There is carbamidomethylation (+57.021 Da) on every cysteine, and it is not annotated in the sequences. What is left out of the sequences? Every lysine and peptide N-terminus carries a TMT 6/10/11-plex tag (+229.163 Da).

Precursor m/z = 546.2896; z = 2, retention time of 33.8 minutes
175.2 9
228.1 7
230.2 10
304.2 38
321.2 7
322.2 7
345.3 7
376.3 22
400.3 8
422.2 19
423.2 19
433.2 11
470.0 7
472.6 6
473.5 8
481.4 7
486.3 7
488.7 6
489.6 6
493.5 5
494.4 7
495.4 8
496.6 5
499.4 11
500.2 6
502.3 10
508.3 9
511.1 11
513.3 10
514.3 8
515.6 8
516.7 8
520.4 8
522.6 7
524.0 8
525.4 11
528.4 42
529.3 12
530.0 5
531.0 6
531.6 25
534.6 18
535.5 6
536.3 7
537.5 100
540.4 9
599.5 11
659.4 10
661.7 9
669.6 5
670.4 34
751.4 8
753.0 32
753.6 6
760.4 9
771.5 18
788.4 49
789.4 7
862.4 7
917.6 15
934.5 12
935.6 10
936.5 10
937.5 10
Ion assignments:
175.2,y1+
304.2,y2+
433.2,y3+
400.3,b2+
499.4,b3+
659.4,b4+
788.4,b5+
917.6,b6+
481.4,b3-H2O+
760.4,a5+
537.5,parent-H2O++
789.4,b5+ isotope
Proposed peptide: GLVCEER (confidence 95%)
Formula: C42[13C]4H79N12[15N]O15S; Error: +0.2 ppm; Cleavages seen: 5 of 6; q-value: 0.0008; Observed mass: 1090.565 Da

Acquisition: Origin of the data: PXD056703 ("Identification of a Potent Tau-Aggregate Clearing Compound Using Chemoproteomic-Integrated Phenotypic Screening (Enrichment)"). This one is from Homo sapiens. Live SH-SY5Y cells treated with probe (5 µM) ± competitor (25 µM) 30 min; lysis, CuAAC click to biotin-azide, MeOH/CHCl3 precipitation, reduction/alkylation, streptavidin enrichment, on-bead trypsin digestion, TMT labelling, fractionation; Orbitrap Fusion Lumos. Recorded for this sample: strain: SH-SY5Y; material: cell lysate; extract: streptavidin enrichment of probe-labelled proteins. The proteins had been digested by trypsin. MS2 spectra: CID, acquired on Orbitrap Fusion Lumos. Fragment tolerance: 0.5 m/z.